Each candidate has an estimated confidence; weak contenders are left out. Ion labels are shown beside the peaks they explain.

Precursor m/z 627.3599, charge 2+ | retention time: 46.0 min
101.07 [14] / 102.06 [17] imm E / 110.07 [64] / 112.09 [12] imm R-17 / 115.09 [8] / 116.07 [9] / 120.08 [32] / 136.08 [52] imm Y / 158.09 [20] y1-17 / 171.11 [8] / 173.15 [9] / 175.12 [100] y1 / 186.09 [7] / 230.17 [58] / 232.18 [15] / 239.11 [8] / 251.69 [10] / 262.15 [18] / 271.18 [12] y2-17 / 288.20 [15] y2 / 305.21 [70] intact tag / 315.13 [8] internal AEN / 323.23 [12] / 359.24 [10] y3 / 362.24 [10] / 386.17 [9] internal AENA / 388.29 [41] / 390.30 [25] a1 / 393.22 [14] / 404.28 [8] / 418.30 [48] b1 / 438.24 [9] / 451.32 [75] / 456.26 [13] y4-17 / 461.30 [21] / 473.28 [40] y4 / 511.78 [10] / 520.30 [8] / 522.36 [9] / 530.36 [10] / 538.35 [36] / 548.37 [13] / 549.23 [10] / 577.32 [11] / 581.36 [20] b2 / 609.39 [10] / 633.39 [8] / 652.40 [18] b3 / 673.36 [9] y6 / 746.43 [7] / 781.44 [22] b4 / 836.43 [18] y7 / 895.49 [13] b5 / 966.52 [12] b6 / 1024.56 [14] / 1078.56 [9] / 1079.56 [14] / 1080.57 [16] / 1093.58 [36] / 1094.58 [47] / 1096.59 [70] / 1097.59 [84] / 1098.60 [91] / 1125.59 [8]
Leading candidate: [+304.2071]-IYAENAIR
Conf.: confident, 99%
Also possible: nothing close
Modified residues: a TMTpro tag on the N-terminus
Chemical formula: C50[13C]7H93N13[15N]2O16
Theoretical neutral mass: 1252.7100 Da
Error: -3.8 ppm
Matched intensity: 37%
Bond coverage: 7 of 7
Precursor neutral mass: 1252.705 Da

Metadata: Sampled organism(s): Arabidopsis thaliana. Sample conditions: material: seedlings; medium: MS solid medium. Protease used: trypsin. Acquired on Q Exactive HF with HCD.